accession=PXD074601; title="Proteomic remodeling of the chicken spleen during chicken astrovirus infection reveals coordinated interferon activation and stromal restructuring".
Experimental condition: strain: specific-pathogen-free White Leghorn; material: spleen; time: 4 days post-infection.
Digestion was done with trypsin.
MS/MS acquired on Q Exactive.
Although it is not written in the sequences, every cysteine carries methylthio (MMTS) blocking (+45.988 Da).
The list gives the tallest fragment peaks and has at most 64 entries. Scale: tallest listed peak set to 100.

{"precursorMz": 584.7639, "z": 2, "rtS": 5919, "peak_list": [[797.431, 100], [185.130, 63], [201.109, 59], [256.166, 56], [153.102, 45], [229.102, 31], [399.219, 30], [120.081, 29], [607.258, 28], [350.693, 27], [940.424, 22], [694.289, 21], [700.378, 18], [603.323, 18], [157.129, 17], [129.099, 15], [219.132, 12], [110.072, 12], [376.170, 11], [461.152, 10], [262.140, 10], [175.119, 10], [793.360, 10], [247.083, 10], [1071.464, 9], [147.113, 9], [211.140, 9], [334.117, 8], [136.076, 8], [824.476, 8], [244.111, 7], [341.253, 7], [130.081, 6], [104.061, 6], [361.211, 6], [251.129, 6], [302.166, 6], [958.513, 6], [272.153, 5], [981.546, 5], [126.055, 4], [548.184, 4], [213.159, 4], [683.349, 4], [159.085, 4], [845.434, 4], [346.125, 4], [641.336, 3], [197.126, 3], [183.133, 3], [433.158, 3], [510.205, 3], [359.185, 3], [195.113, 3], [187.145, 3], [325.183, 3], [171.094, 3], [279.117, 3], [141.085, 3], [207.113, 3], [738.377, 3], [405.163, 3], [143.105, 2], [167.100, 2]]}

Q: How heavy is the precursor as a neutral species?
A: 1167.513 Da [(m/z − 1.00728) × 2].

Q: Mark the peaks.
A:
147.113 → y1
262.140 → y2
361.211 → y3
510.205 → y4
607.258 → y5
694.289 → y6
793.360 → y7
940.424 → y8
1071.464 → y9
229.102 → b2
376.170 → b3
346.125 → PCV internal
433.158 → VSPC internal
461.152 → PCVD internal
120.081 → Imm-F

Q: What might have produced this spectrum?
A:
#1 PMFVSPCVDK - 99%